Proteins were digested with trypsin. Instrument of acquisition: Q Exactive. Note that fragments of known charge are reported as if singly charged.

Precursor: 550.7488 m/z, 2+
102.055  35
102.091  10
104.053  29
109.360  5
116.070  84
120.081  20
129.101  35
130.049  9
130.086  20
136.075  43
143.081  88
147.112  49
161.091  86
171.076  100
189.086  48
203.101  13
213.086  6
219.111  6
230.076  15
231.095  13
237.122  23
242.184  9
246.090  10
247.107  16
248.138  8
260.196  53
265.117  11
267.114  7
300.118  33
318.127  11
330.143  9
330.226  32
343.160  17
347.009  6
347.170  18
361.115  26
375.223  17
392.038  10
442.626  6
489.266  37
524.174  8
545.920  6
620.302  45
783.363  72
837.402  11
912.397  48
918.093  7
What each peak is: 102.055 (imm E), 104.053 (imm M), 129.101 (y1-H2O), 130.086 (y1-NH3), 136.075 (imm Y), 147.112 (y1), 161.091 (a2), 171.076 (b2-H2O), 189.086 (b2), 203.101 (internal-TE-CO), 213.086 (internal-TE-H2O), 230.076 (internal-ND), 231.095 (internal-TE), 242.184 (y2-H2O), 246.090 (internal-MN), 260.196 (y2), 300.118 (b3-H2O), 318.127 (b3), 343.160 (internal-NDL), 361.115 (internal-MND), 375.223 (y3), 489.266 (y4), 524.174 (internal-YMND), 620.302 (y5), 783.363 (y6), 912.397 (y7)
Suggested sequence: STEYMNDLK
Estimated probability: 99%
Molecular formula: C46H73N11O18S
Theoretical neutral mass: 1099.4856 Da
Intensity explained: 69%
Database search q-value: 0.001
Residues the ladder does not order: S1-T2